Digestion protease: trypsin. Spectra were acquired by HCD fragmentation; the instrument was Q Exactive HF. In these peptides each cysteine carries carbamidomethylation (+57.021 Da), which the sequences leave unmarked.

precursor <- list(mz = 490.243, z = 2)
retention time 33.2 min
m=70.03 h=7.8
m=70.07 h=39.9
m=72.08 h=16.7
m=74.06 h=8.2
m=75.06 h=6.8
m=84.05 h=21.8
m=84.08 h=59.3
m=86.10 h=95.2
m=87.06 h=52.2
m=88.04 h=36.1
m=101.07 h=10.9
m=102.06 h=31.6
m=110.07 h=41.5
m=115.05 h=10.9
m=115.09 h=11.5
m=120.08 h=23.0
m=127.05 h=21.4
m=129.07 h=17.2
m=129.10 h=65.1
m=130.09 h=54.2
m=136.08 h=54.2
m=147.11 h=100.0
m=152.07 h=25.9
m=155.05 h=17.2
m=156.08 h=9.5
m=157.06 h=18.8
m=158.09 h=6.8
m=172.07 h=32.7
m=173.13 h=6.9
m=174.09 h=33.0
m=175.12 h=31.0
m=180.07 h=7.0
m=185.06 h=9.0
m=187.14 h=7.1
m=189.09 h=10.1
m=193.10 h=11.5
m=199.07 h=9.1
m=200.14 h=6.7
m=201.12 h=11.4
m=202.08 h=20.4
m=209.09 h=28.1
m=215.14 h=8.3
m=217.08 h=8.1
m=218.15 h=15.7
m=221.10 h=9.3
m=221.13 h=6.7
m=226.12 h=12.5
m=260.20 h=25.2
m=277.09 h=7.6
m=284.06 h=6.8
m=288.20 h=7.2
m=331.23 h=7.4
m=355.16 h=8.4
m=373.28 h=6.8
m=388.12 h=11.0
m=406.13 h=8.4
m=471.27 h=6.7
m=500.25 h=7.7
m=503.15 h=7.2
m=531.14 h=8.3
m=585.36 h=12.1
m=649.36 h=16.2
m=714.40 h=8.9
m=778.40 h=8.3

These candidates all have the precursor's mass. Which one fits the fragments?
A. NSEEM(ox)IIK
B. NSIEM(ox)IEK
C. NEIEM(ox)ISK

A

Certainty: confident
Ions assigned: {"y1": 147.11, "immonium L/I": 86.10, "y1-H2O": 129.10, "immonium K-NH3": 84.08, "y1-NH3": 130.09, "a1": 87.06, "a2": 174.09, "immonium E": 102.06, "y2": 260.20, "immonium E-H2O": 84.05, "b2": 202.08, "y5": 649.36, "y5-CH4SO": 585.36, "internal-EEM(ox)-H2O": 388.12, "b2-NH3": 185.06, "y6-CH4SO": 714.40, "internal-EEM(ox)": 406.13, "y6": 778.40, "y3": 373.28}